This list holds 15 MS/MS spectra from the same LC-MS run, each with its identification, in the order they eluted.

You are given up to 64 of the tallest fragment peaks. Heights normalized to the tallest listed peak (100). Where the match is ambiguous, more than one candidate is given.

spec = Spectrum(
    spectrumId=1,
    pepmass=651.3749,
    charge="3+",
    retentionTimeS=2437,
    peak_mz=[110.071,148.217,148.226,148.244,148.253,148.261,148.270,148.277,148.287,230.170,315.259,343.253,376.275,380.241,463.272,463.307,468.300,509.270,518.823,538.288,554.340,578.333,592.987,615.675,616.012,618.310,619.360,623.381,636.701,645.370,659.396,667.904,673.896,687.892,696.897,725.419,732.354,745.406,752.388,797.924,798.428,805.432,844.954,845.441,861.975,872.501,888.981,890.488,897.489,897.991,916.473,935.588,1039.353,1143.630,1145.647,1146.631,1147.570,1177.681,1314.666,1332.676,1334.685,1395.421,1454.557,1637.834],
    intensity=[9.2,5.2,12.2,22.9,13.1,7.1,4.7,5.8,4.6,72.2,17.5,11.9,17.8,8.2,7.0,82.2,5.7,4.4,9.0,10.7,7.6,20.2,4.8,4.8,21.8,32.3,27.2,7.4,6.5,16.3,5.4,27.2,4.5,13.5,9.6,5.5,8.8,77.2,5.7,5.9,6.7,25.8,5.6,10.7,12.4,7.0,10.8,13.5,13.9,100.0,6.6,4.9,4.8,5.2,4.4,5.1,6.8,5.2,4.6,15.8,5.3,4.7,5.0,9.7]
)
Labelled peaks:
- 376.275: y1
- 463.307: y2
- 578.333: y3
- 935.588: y4
- 468.300: y4²⁺
- 518.823: y5²⁺
- 554.340: y6²⁺
- 667.904: y8²⁺
- 725.419: y9²⁺
- 805.432: y10²⁺
- 343.253: b1
- 618.310: b3
- 732.354: b4
- 845.441: b5
- 916.473: b6
- 687.892: b8²⁺
- 745.406: b9²⁺
- 659.396: y8-NH3²⁺
- 315.259: a1
- 645.370: precursor-H2O³⁺
- 230.170: intact tag
Top candidate: (+229.16)-IC(+57.02)DNLATK(+229.16)N(+0.98)SK(+229.16) - 0.99
Share of listed intensity explained: 51%; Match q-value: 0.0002

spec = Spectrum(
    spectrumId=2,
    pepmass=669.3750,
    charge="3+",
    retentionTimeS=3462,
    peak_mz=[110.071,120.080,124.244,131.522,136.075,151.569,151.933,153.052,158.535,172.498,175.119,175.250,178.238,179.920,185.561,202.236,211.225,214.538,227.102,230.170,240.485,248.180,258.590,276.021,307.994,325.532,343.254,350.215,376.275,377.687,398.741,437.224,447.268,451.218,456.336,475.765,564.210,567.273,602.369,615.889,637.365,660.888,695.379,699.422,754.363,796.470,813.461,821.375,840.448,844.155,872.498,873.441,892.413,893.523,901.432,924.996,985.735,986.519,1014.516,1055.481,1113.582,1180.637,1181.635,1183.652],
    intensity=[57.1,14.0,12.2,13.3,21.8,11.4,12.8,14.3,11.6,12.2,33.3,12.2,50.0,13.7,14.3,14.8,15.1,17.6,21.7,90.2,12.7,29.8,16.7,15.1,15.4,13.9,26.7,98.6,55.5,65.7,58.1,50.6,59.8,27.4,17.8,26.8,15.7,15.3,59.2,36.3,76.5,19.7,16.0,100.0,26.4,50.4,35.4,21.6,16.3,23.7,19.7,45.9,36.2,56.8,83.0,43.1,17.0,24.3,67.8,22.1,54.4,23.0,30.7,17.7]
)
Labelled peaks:
- 376.275: y1
- 602.369: y3
- 699.422: y4
- 350.215: y4²⁺
- 796.470: y5
- 398.741: y5²⁺
- 893.523: y6
- 447.268: y6²⁺
- 754.363: b5
- 377.687: b5²⁺
- 901.432: b6
- 451.218: b6²⁺
- 1014.516: b7
- 1113.582: b8
- 873.441: a6
- 986.519: a7
- 227.102: internal-PE
- 110.071: H immonium
- 120.080: F immonium
- 230.170: intact tag
Top candidate: (+229.16)-HSQN(+0.98)GFIVPPPPEK(+229.16) - 0.95; alternatively (+229.16)-HSQ(+0.98)NGFIVPPPPEK(+229.16) - 0.05
The site of the modification is ambiguous.
Share of listed intensity explained: 53%

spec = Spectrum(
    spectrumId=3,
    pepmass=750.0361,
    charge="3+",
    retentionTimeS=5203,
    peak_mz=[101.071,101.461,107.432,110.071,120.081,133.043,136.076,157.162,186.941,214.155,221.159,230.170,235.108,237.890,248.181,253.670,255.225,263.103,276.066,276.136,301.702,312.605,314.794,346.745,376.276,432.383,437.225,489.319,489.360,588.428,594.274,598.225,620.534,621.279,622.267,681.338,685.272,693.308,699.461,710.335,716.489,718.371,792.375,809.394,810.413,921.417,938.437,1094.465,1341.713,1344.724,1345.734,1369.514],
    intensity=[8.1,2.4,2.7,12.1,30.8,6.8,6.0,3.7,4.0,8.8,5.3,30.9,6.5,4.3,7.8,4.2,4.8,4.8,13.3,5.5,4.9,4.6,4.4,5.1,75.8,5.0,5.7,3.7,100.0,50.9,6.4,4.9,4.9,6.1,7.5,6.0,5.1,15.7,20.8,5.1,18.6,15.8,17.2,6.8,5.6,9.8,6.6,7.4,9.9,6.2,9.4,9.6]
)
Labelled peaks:
- 376.276: y1
- 489.360: y2
- 588.428: y3
- 716.489: y4
- 710.335: b6
- 809.394: b7
- 938.437: b8
- 699.461: y4-NH3
- 621.279: b5-H2O
- 622.267: b5-NH3
- 693.308: b6-NH3
- 792.375: b7-NH3
- 921.417: b8-NH3
- 101.071: a1
- 214.155: a2
- 235.108: internal-DF-CO
- 263.103: internal-DF
- 276.066: internal-DC(+57.02)
- 276.136: internal-FQ
- 110.071: H immonium
- 120.081: F immonium
- 133.043: C(cam) immonium
- 230.170: intact tag
Top candidate: QLMEHAVEGDC(+57.02)DFQVLK(+229.16) - 0.90
Share of listed intensity explained: 73%; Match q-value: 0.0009

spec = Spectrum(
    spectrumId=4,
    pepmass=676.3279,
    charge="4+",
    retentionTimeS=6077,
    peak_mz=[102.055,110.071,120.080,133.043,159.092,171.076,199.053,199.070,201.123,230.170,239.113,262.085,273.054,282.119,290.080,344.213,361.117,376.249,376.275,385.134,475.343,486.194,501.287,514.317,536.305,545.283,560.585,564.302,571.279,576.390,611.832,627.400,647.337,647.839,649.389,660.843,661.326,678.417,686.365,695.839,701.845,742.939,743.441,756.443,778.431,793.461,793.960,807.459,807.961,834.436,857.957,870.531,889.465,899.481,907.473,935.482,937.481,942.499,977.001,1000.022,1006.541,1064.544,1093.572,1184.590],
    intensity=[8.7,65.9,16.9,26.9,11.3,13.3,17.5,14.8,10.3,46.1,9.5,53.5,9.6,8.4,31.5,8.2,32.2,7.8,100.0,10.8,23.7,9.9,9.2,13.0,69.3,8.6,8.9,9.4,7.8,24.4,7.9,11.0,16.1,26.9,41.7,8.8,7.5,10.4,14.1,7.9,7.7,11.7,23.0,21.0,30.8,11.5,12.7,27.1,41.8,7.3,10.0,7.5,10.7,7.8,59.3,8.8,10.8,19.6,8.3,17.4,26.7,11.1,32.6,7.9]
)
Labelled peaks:
- 376.275: y1
- 536.305: y2
- 649.389: y3
- 778.431: y4
- 907.473: y5
- 1006.541: y6
- 1093.572: y7
- 701.845: y10²⁺
- 290.080: b2
- 361.117: b3
- 889.465: y5-H2O
- 486.194: b8-H2O²⁺
- 133.043: a1
- 262.085: a2
- 201.123: internal-TV
- 239.113: internal-HT
- 282.119: internal-GHS
- 102.055: E immonium
- 110.071: H immonium
- 120.080: F immonium
- 159.092: W immonium
- 230.170: intact tag
Top candidate: C(+57.02)EAFGWHTVIVDGHSVEELC(+57.02)K(+229.16) - 0.99
Share of listed intensity explained: 56%; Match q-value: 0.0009

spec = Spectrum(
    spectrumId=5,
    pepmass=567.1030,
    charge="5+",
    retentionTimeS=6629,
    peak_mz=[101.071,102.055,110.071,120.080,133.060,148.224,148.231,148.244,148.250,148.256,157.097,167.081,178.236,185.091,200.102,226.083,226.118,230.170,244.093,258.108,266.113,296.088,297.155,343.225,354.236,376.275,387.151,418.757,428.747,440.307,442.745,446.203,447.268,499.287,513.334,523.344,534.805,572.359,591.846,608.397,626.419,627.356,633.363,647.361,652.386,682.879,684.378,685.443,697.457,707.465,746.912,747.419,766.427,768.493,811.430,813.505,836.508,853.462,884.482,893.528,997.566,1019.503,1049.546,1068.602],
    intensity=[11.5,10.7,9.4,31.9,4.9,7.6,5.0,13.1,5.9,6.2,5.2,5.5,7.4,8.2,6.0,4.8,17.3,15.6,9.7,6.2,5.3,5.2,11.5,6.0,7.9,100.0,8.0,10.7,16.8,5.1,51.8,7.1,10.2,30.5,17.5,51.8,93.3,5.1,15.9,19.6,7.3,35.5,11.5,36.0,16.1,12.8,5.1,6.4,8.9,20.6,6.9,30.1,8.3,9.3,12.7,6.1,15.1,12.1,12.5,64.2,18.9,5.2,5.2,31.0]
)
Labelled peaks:
- 376.275: y1
- 523.344: y2
- 652.386: y3
- 766.427: y4
- 853.462: y5
- 747.419: b4
- 884.482: b5
- 442.745: b5²⁺
- 997.566: b6
- 499.287: b6²⁺
- 1068.602: b7
- 534.805: b7²⁺
- 647.361: b9²⁺
- 682.879: b10²⁺
- 746.912: b11²⁺
- 811.430: b12²⁺
- 200.102: internal-QA
- 226.118: internal-PQ
- 244.093: internal-DQ
- 258.108: internal-QE
- 297.155: internal-APQ
- 101.071: Q immonium
- 102.055: E immonium
- 110.071: H immonium
- 120.080: F immonium
- 230.170: intact tag
Top candidate: (+229.16)-FLQEHLAPQAQEIDQSNEFK(+229.16) with an M+1 precursor - 0.99
Share of listed intensity explained: 61%; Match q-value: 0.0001

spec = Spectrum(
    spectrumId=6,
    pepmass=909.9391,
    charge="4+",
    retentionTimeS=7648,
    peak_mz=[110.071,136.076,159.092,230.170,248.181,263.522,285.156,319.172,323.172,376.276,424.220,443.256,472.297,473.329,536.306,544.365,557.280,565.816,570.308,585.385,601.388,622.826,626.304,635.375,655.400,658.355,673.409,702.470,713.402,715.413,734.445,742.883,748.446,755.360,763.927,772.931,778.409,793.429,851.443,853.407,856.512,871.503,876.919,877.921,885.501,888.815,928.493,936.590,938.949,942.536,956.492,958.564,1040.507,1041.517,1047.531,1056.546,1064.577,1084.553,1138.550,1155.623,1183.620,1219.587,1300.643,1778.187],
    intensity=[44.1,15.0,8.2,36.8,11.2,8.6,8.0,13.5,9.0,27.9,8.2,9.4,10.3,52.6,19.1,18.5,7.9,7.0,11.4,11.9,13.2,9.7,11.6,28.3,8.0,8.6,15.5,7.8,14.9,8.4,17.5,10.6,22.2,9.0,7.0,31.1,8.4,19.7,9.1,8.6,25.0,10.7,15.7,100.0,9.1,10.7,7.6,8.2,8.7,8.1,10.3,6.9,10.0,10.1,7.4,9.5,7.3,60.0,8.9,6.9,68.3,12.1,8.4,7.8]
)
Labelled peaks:
- 376.276: y1
- 536.306: y2
- 635.375: y3
- 734.445: y4
- 871.503: y5
- 942.536: y6
- 472.297: b2
- 585.385: b3
- 748.446: b4
- 885.501: b5
- 443.256: b5²⁺
- 570.308: b8-H2O²⁺
- 110.071: H immonium
- 136.076: Y immonium
- 159.092: W immonium
- 230.170: intact tag
Top candidate: (+229.16)-IEIYHQGSWGTVC(+57.02)DDSWDLSDAHVVC(+57.02)K(+229.16) with an M+1 precursor - 0.90
Share of listed intensity explained: 28%; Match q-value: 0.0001

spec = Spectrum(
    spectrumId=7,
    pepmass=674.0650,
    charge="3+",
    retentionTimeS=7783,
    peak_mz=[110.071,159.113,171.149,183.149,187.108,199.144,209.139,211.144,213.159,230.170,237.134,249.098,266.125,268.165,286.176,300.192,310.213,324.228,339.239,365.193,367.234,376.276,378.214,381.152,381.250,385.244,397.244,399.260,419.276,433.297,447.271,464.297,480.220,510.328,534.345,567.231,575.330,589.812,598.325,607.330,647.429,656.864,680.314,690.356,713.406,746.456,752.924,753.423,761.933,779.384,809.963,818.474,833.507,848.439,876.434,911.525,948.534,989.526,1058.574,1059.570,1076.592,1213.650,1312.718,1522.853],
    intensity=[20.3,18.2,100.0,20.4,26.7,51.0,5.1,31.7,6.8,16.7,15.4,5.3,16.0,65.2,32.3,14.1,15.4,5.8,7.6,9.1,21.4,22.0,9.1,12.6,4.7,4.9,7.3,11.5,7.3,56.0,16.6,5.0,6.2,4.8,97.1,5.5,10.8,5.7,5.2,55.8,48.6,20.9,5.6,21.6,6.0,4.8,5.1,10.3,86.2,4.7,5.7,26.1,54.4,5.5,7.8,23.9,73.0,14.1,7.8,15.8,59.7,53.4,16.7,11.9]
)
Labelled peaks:
- 376.276: y1
- 433.297: y2
- 534.345: y3
- 647.429: y4
- 833.507: y5
- 948.534: y6
- 1076.592: y7
- 1213.650: y8
- 607.330: y8²⁺
- 1312.718: y9
- 656.864: y9²⁺
- 713.406: y10²⁺
- 1522.853: y11
- 761.933: y11²⁺
- 818.474: y12²⁺
- 911.525: y14²⁺
- 199.144: b2
- 286.176: b3
- 385.244: b4
- 1058.574: y7-H2O
- 1059.570: y7-NH3
- 598.325: y8-H2O²⁺
- 752.924: y11-H2O²⁺
- 753.423: y11-NH3²⁺
- 809.963: y12-NH3²⁺
- 268.165: b3-H2O
- 367.234: b4-H2O
- 171.149: a2
- 159.113: internal-VS-CO
- 183.149: internal-LP-CO
- 187.108: internal-VS
- 209.139: internal-VH-CO
- 211.144: internal-LP
- 213.159: internal-VL
- 237.134: internal-VH
- 266.125: internal-HQ
- 300.192: internal-SVL
- 310.213: internal-VLP
- 324.228: internal-LPI
- 365.193: internal-VHQ
- 381.152: internal-HQD
- 397.244: internal-SVLP
- 399.260: internal-VSVL
- 447.271: internal-PIVH
- 480.220: internal-VHQD
- 567.231: internal-HQDW
- 575.330: internal-PIVHQ
- 690.356: internal-PIVHQD
- 110.071: H immonium
- 230.170: intact tag
Top candidate: VVSVLPIVHQDWLTGK(+229.16) - 0.99
Share of listed intensity explained: 94%; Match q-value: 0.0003

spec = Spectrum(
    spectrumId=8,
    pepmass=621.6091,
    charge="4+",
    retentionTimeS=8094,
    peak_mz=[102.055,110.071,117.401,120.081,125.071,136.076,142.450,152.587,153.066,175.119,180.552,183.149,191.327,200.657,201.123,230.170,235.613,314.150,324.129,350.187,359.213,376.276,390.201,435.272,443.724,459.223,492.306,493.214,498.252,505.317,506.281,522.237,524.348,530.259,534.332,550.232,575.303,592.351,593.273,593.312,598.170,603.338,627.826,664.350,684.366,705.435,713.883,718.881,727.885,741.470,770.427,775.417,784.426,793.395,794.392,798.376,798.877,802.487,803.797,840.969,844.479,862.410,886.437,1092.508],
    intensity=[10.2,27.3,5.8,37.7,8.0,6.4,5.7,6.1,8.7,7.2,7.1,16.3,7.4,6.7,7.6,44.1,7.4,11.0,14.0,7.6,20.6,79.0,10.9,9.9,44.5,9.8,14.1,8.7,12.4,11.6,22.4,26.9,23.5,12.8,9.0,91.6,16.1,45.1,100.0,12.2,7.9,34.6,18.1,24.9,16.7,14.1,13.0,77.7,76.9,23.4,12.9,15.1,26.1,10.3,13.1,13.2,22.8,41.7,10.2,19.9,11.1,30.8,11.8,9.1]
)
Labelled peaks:
- 376.276: y1
- 505.317: y2
- 592.351: y3
- 705.435: y4
- 802.487: y5
- 886.437: b5
- 443.724: b5²⁺
- 627.826: b9²⁺
- 684.366: b10²⁺
- 727.885: b11²⁺
- 784.426: b12²⁺
- 840.969: b13²⁺
- 718.881: b11-H2O²⁺
- 775.417: b12-H2O²⁺
- 102.055: E immonium
- 230.170: intact tag
Top candidate: (+229.16)-QC(+57.02)RPDPLTGLSLLPLSEK(+229.16) with an M+1 precursor - 0.99
Share of listed intensity explained: 40%; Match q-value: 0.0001

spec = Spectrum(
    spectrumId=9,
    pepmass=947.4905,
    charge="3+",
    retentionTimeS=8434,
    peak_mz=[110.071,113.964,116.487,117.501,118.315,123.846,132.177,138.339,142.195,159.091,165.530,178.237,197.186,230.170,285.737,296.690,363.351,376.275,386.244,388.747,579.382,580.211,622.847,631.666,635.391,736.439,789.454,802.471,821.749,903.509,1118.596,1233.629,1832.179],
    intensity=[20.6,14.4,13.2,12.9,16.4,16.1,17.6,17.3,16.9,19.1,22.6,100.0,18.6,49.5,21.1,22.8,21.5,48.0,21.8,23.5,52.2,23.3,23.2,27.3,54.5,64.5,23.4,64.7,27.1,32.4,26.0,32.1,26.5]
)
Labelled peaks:
- 376.275: y1
- 635.391: y4
- 736.439: y5
- 802.471: b5
- 903.509: b6
- 1118.596: b9
- 1233.629: b10
- 159.091: W immonium
- 230.170: intact tag
Top candidate: (+229.16)-LLC(+57.02)SVTGGTDQAQWEDITGTTK(+229.16) with an M+1 precursor - 0.90
Share of listed intensity explained: 39%; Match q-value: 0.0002

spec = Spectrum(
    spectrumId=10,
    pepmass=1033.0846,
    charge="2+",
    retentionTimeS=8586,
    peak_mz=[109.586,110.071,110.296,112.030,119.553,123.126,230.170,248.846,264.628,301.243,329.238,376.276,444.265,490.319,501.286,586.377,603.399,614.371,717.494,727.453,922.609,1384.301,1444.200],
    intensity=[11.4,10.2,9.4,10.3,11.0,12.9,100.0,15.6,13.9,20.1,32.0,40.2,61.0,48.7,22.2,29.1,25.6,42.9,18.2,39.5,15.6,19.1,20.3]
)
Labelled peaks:
- 376.276: y1
- 490.319: y2
- 603.399: y3
- 329.238: b1
- 444.265: b2
- 501.286: b3
- 614.371: b4
- 727.453: b5
- 586.377: y3-NH3
- 301.243: a1
- 230.170: intact tag
Top candidate: (+229.16)-VDGLLTC(+57.02)C(+57.02)SILINK(+229.16) with an M+1 precursor - 0.99
Share of listed intensity explained: 73%; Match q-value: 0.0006

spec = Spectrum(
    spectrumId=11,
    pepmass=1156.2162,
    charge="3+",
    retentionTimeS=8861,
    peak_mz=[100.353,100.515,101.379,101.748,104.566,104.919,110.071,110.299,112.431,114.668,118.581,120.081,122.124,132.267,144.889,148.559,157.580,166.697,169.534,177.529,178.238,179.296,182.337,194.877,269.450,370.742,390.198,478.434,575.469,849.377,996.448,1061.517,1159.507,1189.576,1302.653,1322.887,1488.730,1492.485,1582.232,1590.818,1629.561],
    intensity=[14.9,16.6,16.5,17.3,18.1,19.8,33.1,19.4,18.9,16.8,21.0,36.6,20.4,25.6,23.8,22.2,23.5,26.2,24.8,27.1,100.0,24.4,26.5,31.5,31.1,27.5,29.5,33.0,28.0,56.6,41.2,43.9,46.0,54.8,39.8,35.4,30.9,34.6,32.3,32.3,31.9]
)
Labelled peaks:
- 1061.517: y10
- 1189.576: y11
- 1302.653: y12
- 1488.730: y13
- 390.198: b1
- 849.377: b5
- 996.448: b6
- 1159.507: b7
- 110.071: H immonium
- 120.081: F immonium
Top candidate: (+229.16)-C(+57.02)WASDFYPQDIDLHWIQGGNTVETEVR with an M+1 precursor - 0.90
Share of listed intensity explained: 33%; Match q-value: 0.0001

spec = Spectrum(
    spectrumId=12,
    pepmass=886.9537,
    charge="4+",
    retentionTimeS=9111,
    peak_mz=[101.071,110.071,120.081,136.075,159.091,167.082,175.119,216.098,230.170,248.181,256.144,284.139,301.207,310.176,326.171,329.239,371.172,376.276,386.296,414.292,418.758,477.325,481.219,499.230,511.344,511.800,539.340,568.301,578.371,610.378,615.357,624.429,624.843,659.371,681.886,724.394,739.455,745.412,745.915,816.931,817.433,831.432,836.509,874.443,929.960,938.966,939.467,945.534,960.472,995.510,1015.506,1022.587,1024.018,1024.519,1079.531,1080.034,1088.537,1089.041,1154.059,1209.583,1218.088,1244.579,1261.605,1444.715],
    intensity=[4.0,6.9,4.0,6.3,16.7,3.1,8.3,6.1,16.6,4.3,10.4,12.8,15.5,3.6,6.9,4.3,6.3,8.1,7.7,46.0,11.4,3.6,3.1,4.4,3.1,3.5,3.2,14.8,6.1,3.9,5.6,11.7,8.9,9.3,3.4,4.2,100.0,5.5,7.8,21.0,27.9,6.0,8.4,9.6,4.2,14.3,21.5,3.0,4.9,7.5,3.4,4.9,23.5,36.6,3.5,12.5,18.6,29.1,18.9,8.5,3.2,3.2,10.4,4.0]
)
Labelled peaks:
- 175.119: y1
- 615.357: y5
- 831.432: y7
- 960.472: y8
- 659.371: y9²⁺
- 816.931: y11²⁺
- 874.443: y12²⁺
- 938.966: y13²⁺
- 995.510: y14²⁺
- 1024.018: y15²⁺
- 1088.537: y16²⁺
- 1154.059: y17²⁺
- 1218.088: y18²⁺
- 1261.605: y19²⁺
- 301.207: b1
- 414.292: b2
- 511.344: b3
- 624.429: b4
- 739.455: b5
- 836.509: b6
- 1022.587: b7
- 929.960: y13-H2O²⁺
- 1015.506: y15-NH3²⁺
- 1079.531: y16-H2O²⁺
- 1080.034: y16-NH3²⁺
- 1209.583: y18-NH3²⁺
- 386.296: a2
- 216.098: internal-SQ
- 256.144: internal-PW-CO
- 284.139: internal-PW
- 326.171: internal-PLD
- 371.172: internal-PWS
- 499.230: internal-PWSQ
- 101.071: Q immonium
- 159.091: W immonium
- 230.170: intact tag
- 817.433: y11²⁺+i
- 939.467: y13²⁺+i
- 1024.519: y15²⁺+i
- 1089.041: y16²⁺+i
Top candidate: (+229.16)-AIPLDPWSQMEGIEDWEK(+229.16)ESELQQAR with an M+1 precursor - 0.99
Share of listed intensity explained: 82%; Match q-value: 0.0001

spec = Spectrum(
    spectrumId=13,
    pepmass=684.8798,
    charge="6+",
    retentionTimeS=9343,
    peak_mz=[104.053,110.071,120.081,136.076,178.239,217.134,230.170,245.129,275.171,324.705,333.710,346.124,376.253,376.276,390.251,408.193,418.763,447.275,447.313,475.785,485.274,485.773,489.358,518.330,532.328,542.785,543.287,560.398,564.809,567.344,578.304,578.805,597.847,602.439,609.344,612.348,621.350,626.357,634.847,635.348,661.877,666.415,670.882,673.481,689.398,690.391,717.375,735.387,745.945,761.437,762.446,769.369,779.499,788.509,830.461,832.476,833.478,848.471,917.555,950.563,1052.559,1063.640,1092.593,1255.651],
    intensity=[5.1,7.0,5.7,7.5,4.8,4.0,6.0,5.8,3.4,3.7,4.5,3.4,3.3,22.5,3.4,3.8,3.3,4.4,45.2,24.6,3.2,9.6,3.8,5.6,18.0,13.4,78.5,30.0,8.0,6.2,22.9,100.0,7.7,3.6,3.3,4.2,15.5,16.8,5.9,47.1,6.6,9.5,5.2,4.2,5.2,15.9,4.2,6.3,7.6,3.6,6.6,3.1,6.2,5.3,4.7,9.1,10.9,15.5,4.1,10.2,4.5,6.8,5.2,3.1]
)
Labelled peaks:
- 376.276: y1
- 447.313: y2
- 560.398: y3
- 673.481: y4
- 788.509: y5
- 917.555: y6
- 567.344: b3
- 666.415: b4
- 333.710: b4²⁺
- 779.499: b5
- 390.251: b5²⁺
- 418.763: b6²⁺
- 447.275: b7²⁺
- 950.563: b8
- 475.785: b8²⁺
- 1063.640: b9
- 532.328: b9²⁺
- 597.847: b10²⁺
- 626.357: b11²⁺
- 661.877: b12²⁺
- 690.391: b13²⁺
- 275.171: b3-H2O²⁺
- 324.705: b4-H2O²⁺
- 346.124: internal-TED
- 104.053: M immonium
- 110.071: H immonium
- 230.170: intact tag
Top candidate: (+229.16)-HVTVIGGGLMGAGIAQVAAATGHTVMLVDQTEDILAK(+229.16) with an M+1 precursor - 0.90
Share of listed intensity explained: 38%; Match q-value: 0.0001

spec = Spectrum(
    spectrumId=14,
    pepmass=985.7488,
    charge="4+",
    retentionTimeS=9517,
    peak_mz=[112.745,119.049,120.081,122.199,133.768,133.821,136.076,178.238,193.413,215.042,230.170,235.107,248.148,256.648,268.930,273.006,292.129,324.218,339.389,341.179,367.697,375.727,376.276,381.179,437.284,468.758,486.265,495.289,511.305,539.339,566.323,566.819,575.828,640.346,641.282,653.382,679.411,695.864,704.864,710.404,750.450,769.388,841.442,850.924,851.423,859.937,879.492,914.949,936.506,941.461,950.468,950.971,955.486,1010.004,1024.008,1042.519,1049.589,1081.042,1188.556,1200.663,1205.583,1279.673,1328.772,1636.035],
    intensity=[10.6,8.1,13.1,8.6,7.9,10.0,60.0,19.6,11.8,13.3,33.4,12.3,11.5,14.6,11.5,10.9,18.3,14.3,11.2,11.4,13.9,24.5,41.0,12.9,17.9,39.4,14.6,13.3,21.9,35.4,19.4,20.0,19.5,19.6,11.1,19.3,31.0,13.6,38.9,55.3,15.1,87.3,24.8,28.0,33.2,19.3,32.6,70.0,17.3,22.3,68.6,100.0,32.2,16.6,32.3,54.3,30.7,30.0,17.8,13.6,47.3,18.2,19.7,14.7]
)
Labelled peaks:
- 376.276: y1
- 539.339: y2
- 653.382: y3
- 710.404: y4
- 841.442: y5
- 955.486: y6
- 1042.519: y7
- 1205.583: y8
- 495.289: b2
- 248.148: b2²⁺
- 566.323: b3
- 679.411: b4
- 750.450: b5
- 375.727: b5²⁺
- 879.492: b6
- 936.506: b7
- 468.758: b7²⁺
- 1049.589: b8
- 575.828: b9²⁺
- 1279.673: b10
- 640.346: b10²⁺
- 704.864: b11²⁺
- 769.388: b12²⁺
- 850.924: b13²⁺
- 914.949: b14²⁺
- 950.468: b15²⁺
- 1024.008: b16²⁺
- 1188.556: y8-NH3
- 566.819: b9-H2O²⁺
- 695.864: b11-H2O²⁺
- 941.461: b15-H2O²⁺
- 235.107: internal-YA
- 292.129: internal-YQ
- 120.081: F immonium
- 136.076: Y immonium
- 230.170: intact tag
- 851.423: b13²⁺+i
- 950.971: b15²⁺+i
Top candidate: (+229.16)-QHALAEGLTEEEYQAFLVYAAGIYSNMGNYK(+229.16) with an M+1 precursor - 0.99
Share of listed intensity explained: 77%; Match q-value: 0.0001

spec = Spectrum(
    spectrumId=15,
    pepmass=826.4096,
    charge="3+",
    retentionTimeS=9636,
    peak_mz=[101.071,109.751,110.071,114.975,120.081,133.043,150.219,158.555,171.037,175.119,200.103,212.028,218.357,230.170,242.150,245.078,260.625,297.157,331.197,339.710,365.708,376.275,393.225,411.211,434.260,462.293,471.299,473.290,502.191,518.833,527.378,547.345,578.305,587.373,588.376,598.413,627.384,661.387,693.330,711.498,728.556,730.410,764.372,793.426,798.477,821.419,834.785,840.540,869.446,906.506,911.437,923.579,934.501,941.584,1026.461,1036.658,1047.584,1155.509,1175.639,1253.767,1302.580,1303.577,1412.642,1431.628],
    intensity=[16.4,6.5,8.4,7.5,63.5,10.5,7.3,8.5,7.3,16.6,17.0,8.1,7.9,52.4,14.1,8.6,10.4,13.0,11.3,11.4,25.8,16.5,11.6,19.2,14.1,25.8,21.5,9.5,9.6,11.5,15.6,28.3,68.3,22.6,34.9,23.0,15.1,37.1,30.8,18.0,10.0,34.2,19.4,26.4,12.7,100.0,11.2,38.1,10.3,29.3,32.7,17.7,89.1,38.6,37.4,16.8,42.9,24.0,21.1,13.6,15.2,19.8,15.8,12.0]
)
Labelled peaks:
- 175.119: y1
- 393.225: y3
- 578.305: y5
- 693.330: y6
- 764.372: y7
- 911.437: y8
- 1026.461: y9
- 1155.509: y10
- 1302.580: y11
- 434.260: b2
- 547.345: b3
- 661.387: b4
- 821.419: b5
- 934.501: b6
- 1047.584: b7
- 1175.639: b8
- 793.426: a5
- 906.506: a6
- 242.150: internal-IQ
- 245.078: internal-ED
- 101.071: Q immonium
- 120.081: F immonium
- 133.043: C(cam) immonium
- 230.170: intact tag
- 1303.577: y11+i
Top candidate: (+229.16)-FGINC(+57.02)LIQFEDFAN(+0.98)ANAFR - 0.98
Share of listed intensity explained: 57%; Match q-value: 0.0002

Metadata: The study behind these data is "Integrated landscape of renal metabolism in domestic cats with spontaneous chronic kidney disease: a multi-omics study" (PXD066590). Derived from Felis catus. The sample was digested using trypsin. The measurements were made on Orbitrap Fusion Lumos.